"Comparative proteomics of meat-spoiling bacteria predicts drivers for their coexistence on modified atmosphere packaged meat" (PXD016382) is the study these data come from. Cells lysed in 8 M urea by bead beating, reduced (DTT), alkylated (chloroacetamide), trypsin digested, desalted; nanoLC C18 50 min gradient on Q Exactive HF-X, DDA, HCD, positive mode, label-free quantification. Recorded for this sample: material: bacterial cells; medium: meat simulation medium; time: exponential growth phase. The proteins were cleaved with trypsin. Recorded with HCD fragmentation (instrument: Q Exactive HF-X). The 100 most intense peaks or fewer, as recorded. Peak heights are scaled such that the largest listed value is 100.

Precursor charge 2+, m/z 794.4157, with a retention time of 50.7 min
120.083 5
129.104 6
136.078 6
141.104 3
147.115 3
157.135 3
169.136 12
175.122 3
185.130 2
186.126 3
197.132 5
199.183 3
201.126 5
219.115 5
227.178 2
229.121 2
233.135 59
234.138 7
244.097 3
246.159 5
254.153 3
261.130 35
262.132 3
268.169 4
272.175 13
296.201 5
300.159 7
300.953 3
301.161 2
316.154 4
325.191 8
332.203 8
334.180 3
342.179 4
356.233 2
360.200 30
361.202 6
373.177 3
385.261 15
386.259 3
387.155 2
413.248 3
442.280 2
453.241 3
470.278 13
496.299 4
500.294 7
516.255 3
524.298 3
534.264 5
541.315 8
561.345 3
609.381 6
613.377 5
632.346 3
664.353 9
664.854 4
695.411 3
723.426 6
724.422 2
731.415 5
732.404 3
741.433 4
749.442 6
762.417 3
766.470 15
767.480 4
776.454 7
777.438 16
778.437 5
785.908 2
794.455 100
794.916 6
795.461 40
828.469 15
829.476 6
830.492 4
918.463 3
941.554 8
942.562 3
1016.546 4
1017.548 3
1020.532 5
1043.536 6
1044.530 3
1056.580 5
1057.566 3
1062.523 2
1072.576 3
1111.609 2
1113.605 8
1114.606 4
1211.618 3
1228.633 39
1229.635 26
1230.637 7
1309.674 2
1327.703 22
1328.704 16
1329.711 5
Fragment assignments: y1 +R 175.12 | y2 +P 272.18 | y3 +L 385.26 | y4 +D 500.29 | y5 +I 613.38 | y6 +Q 741.43 | y7 +S 828.47 | y8 +I 941.55 | y9 +D 1056.58 | y10 +G 1113.61 | y11 +N(+0.98) 1228.63 | y12 +V 1327.70 | y12^2 664.35 | b2 +M(+15.99)I 261.13 | b3 +V 360.20 | y6-H2O 723.43 | b2-CH4SO 197.13 | b3-CH4SO 296.20 | a2 233.14 | a3 332.20 | parent-CH4SO^2 762.42 | parent-NH3^2 785.91 | int IS 201.13 | int DI 229.12 | int DIS 316.15 | int GDIS 373.18 | int VN(+0.98)GD 387.16 | a2+i 234.14 | b2+i 262.13 | b3+i 361.20 | y12^2+i 664.85 | y7+i 829.48 | y8+i 942.56 | y10+i 1114.61 | y11+i 1229.64 | y11+2i 1230.64 | y12+i 1328.70 | y12+2i 1329.71
Assignment: M(+15.99)IVN(+0.98)GDISQIDLPR [99%]
Modified residues: oxidation on M1 and deamidation on N4; Calculated monoisotopic mass: 1586.7974 Da; Precursor mass error: +12.2 ppm; Bond coverage: 12 of 13; Precursor neutral mass: 1586.817 Da; Order not fixed by the main ion series: M1-I2